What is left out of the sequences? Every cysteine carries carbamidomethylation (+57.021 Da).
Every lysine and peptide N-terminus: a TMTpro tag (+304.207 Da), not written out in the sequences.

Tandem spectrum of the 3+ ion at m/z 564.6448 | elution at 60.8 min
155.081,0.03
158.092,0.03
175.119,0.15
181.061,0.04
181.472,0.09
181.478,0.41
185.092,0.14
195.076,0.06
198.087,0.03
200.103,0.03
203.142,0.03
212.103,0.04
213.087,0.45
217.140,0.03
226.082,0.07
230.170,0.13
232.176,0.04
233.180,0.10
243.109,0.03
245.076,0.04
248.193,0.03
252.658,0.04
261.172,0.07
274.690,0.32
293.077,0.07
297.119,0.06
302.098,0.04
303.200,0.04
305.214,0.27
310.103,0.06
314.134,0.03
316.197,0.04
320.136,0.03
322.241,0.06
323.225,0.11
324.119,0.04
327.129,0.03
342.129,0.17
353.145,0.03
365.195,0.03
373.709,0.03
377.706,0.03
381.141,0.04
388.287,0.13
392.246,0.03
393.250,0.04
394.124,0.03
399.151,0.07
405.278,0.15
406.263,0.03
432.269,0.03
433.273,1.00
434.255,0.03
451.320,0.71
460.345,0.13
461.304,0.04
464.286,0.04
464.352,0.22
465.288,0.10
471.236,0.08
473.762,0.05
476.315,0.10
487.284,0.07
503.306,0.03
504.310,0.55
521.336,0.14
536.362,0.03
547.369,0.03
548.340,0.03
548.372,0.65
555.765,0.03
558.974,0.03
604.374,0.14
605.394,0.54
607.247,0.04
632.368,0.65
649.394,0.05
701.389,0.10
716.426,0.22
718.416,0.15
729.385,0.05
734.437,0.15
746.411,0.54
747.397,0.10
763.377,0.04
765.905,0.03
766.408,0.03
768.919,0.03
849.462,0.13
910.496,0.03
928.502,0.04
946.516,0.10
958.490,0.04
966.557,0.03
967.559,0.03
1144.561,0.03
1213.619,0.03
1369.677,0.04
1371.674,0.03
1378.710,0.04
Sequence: QAQNPDEGPK
Certainty: confident, 99%
Modified residues: only the fixed ones; Precursor mass error: -0.6 ppm; Backbone bonds with an ion: 9 of 9; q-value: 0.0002; Neutral mass: 1690.913 Da; Residues the ladder does not order: none
Peak annotations: 155.081: internal GP, 185.092: internal PD-CO, 200.103: internal AQ, 212.103: internal NP, 213.087: internal PD, 243.109: internal QN, 245.076: internal DE, 274.690: y(2)(2+), 302.098: internal DEG, 303.200: y(3)(2+), 305.214: whole tag, 324.119: internal PDE-H2O, 327.129: internal NPD, 342.129: internal PDE, 399.151: internal PDEG, 405.278: a(1), 433.273: b(1), 451.320: y(1), 473.762: y(6)(2+), 476.315: a(2), 487.284: b(2)-NH3, 504.310: b(2), 548.372: y(2), 558.974: precursor-NH3(3+), 604.374: a(3), 605.394: y(3), 632.368: b(3), 716.426: y(4)-H2O, 718.416: a(4), 729.385: b(4)-NH3, 734.437: y(4), 746.411: b(4), 849.462: y(5), 928.502: y(6)-H2O, 946.516: y(6), 958.490: b(6), 1144.561: b(8)

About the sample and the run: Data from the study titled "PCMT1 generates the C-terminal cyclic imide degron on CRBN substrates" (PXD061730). Species listed for the study: Homo sapiens and Mus musculus. Experimental condition: run type: fraction series; material: hippocampus; tmt channels: wild type and Crbn knockout mice (4 each); fraction: 10. Protein cleavage by trypsin. Spectra were acquired by HCD fragmentation; the instrument was Orbitrap Eclipse.